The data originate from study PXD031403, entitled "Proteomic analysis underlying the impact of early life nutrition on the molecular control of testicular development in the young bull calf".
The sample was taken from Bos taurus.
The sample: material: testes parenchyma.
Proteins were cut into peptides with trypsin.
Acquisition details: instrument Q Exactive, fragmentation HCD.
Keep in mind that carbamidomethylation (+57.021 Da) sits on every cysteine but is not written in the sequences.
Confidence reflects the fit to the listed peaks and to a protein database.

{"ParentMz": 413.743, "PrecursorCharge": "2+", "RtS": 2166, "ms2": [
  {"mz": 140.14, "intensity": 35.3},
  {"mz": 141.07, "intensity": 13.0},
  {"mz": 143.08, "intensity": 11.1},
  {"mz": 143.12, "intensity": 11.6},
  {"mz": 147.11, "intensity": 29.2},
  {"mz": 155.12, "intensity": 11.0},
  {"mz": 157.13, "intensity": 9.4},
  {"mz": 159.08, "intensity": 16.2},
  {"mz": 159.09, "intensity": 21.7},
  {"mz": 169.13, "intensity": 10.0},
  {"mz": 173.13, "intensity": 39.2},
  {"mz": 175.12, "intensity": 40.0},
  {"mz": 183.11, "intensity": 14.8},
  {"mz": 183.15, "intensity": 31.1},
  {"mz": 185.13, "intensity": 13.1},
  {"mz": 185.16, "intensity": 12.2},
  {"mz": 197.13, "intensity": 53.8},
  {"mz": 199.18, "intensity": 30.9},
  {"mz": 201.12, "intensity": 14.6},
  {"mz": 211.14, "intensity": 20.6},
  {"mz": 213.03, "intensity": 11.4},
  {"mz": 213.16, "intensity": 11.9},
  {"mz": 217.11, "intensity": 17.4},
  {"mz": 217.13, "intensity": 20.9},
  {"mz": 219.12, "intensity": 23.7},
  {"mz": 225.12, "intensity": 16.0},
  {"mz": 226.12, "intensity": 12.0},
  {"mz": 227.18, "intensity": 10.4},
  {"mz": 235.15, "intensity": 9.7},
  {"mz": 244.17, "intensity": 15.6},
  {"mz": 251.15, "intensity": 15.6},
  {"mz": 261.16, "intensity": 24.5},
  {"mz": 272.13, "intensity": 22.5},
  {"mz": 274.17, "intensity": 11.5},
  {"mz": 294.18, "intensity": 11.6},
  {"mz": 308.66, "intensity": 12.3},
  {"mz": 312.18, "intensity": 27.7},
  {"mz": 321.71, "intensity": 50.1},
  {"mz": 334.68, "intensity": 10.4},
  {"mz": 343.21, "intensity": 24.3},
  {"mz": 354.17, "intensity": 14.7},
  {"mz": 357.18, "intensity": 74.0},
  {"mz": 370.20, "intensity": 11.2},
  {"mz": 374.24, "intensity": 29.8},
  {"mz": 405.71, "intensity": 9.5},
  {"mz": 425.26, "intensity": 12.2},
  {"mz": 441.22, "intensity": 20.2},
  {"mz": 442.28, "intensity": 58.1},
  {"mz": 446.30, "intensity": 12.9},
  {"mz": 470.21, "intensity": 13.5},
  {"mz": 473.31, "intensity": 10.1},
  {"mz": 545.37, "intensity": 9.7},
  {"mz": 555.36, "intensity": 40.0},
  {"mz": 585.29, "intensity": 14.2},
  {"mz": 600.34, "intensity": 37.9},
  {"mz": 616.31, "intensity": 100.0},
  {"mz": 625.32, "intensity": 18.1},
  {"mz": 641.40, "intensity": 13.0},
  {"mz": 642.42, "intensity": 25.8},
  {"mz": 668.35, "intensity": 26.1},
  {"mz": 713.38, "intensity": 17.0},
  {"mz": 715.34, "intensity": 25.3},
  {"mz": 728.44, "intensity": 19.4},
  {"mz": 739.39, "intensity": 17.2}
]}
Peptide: GDVLVAPR
Reliability: 90%
Elemental formula: C36H63N11O11 | Theoretical neutral mass: 825.4709 Da | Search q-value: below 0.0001 | Source protein: Pogo transposable element with ZNF domain (TRMU, A3KN16) | Taxon: Bos taurus | Precursor neutral mass: 825.471 Da
Ion assignments: 442.28: y4, 175.12: y1, 555.36: y5, 343.21: y3, 272.13: b3